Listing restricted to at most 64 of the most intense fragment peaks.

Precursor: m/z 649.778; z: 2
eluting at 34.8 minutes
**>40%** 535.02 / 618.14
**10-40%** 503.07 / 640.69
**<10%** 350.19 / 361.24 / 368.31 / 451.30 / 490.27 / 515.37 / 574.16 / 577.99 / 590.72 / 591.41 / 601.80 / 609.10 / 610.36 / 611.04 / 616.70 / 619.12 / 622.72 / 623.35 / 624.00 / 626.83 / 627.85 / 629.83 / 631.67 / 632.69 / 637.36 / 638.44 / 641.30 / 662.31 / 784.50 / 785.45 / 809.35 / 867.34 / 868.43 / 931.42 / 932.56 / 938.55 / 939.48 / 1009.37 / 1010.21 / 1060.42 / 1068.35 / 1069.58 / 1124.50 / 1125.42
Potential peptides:
1. TEHM(+15.99)FFEADR, probability 99%
Chemical formula: C56H79N15O19S | Monoisotopic mass: 1297.5397 Da | Intensity explained: 55% | Cleavages seen: 7 of 9 | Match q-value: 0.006 | Species: Butyrivibrio fibrisolvens | Observed mass: 1297.541 Da
Explained peaks: 350.19 = b3-H2O | 361.24 = y3 | 368.31 = b3 | 490.27 = y4 | 515.37 = b4 | 535.02 = y8(2+) | 637.36 = y5 | 638.44 = y5 M+1 | 640.69 = parent-H2O(2+) | 662.31 = b5 | 784.50 = y6 | 785.45 = y6 M+1 | 809.35 = b6 | 931.42 = y7 | 932.56 = y7 M+1 | 938.55 = b7 | 939.48 = b7 M+1 | 1124.50 = b9 | 1125.42 = b9 M+1

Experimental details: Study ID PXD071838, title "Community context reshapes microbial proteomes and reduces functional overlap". The proteins were cleaved with trypsin. Tandem mass spectra were obtained by CID. Fragments were measured at unit resolution, so match them within 0.5 m/z.